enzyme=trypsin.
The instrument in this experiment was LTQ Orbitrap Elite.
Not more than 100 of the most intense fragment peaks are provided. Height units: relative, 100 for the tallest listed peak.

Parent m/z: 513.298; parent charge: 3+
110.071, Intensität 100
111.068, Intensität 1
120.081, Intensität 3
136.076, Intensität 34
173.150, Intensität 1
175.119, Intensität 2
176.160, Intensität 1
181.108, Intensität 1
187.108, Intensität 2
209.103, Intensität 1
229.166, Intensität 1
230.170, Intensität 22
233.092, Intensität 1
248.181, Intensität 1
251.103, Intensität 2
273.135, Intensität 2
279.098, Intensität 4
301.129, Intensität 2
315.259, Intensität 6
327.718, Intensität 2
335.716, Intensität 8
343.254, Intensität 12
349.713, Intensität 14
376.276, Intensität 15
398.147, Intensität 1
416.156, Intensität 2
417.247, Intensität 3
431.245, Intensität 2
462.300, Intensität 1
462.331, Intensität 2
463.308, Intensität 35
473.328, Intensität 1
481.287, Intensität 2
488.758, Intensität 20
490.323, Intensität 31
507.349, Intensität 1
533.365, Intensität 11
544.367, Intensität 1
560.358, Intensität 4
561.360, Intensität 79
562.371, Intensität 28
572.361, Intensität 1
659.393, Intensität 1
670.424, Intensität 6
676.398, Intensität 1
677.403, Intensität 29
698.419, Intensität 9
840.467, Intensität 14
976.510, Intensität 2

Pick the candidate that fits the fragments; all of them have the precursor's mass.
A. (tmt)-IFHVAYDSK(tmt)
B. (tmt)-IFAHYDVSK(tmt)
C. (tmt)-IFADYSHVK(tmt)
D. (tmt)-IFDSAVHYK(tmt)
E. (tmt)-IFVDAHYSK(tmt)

It is B, (tmt)-IFAHYDVSK(tmt). b and y ions matched: 4 for A, 13 for B, 5 for C, 4 for D and 4 for E.

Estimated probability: 99%
Ions assigned: 110.071 -> immonium H | 120.081 -> immonium F | 136.076 -> immonium Y | 181.108 -> internal-AH-CO | 187.108 -> internal-VS | 209.103 -> internal-AH | 230.170 -> cleaved tag | 251.103 -> internal-YD-CO | 273.135 -> internal-HY-CO | 279.098 -> internal-YD | 301.129 -> internal-HY | 315.259 -> a1 | 343.254 -> b1 | 349.713 -> b4^2+ | 376.276 -> y1 | 416.156 -> internal-HYD | 431.245 -> b5^2+ | 462.331 -> a2 | 463.308 -> y2 | 488.758 -> b6^2+ | 490.323 -> b2 | 533.365 -> a3 | 544.367 -> y3-H2O | 561.360 -> b3 | 562.371 -> y3 | 659.393 -> y4-H2O | 670.424 -> a4 | 677.403 -> y4 | 698.419 -> b4 | 840.467 -> y5 | 976.510 -> b6